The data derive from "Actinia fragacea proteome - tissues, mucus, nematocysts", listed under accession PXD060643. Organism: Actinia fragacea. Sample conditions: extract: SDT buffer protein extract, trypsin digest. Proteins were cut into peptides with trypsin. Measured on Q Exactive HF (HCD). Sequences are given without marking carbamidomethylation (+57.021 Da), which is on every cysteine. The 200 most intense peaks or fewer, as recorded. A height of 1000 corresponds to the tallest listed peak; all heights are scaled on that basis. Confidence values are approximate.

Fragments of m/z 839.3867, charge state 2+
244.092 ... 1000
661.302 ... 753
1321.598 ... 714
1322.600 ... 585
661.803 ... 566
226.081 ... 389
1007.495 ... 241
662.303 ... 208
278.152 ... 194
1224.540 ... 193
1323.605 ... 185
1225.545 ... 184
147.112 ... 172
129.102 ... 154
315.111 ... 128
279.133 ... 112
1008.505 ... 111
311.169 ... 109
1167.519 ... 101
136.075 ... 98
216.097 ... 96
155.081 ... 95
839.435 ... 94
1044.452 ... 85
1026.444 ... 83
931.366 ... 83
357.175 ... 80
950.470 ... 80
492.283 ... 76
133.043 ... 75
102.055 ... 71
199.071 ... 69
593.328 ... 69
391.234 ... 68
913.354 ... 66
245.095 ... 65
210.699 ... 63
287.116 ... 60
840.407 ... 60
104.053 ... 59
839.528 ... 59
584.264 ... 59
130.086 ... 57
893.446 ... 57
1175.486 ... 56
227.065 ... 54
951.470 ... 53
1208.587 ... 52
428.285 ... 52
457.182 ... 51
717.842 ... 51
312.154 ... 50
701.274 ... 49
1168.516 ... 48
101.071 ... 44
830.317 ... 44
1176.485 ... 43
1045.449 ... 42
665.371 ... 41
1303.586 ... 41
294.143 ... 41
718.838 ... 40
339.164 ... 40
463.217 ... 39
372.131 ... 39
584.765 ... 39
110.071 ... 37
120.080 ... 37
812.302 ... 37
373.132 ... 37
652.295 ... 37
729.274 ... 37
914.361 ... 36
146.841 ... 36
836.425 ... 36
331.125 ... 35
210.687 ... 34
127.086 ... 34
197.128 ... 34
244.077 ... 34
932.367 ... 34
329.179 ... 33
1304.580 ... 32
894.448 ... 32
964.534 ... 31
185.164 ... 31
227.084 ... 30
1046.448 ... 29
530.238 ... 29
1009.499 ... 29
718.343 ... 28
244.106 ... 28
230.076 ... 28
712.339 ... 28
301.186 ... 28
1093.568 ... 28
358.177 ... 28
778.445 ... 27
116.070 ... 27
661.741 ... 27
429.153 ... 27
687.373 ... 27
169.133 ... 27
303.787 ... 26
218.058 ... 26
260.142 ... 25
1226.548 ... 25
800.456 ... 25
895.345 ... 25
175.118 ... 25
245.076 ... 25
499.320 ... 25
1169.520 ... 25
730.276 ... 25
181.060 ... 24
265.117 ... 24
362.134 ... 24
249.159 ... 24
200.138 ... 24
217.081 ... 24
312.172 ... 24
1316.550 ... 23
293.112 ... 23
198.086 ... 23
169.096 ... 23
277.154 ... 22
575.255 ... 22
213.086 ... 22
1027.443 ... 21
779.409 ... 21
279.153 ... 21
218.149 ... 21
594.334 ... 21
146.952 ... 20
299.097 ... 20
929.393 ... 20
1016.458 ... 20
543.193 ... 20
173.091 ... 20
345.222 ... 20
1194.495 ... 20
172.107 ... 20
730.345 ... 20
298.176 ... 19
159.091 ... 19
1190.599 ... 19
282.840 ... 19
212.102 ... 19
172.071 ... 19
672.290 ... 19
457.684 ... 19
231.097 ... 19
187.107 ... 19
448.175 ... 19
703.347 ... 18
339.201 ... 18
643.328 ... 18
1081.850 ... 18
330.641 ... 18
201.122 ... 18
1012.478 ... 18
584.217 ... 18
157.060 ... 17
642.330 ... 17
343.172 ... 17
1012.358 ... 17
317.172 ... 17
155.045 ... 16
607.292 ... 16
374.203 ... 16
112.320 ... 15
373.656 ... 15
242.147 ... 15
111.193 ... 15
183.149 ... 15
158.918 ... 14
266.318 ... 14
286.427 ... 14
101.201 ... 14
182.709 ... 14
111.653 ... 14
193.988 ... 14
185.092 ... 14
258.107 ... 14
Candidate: ENIPGCGGGGWTTIMK 99%
Modified residues: only the fixed ones; Precursor mass error: -3.7 ppm; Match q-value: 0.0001; Observed mass: 1676.759 Da; Peptide ends: one end was not made by the enzyme
Fragment annotation:
a1: 102.055
imm M: 104.053
internal-PG-CO: 127.086
y1-H2O: 129.102
y1-NH3: 130.086
imm C(cam): 133.043
y1: 147.112
internal-PG: 155.081
imm W: 159.091
internal-GGG: 172.071
a2: 216.097
internal-GC: 218.058
b2-H2O: 226.081
b2-NH3: 227.065
b2-H2O+i: 227.084
b2: 244.092
internal-GW: 244.106
b2+i: 245.095
y2-H2O: 260.142
y2: 278.152
y2+i: 279.153
internal-PGC: 315.111
a3: 329.179
b3-H2O: 339.164
b3: 357.175
b3+i: 358.177
internal-PGCG: 372.131
y3: 391.234
internal-PGCGG: 429.153
y4: 492.283
y11-H2O²⁺: 575.255
y11²⁺: 584.264
y11²⁺+i: 584.765
y5: 593.328
y5+i: 594.334
y13-H2O²⁺: 652.295
y13²⁺: 661.302
y13²⁺+i: 661.803
y13²⁺+2i: 662.303
y14²⁺: 717.842
y14²⁺+i: 718.343
y6: 779.409
y7: 836.425
y8: 893.446
y8+i: 894.448
y9: 950.470
y9+i: 951.470
y10: 1007.495
y10+i: 1008.505
y11: 1167.519
y11+i: 1168.516
y11+2i: 1169.520
y12: 1224.540
y12+i: 1225.545
y12+2i: 1226.548
y13-H2O: 1303.586
y13-H2O+i: 1304.580
y13: 1321.598
y13+i: 1322.600
y13+2i: 1323.605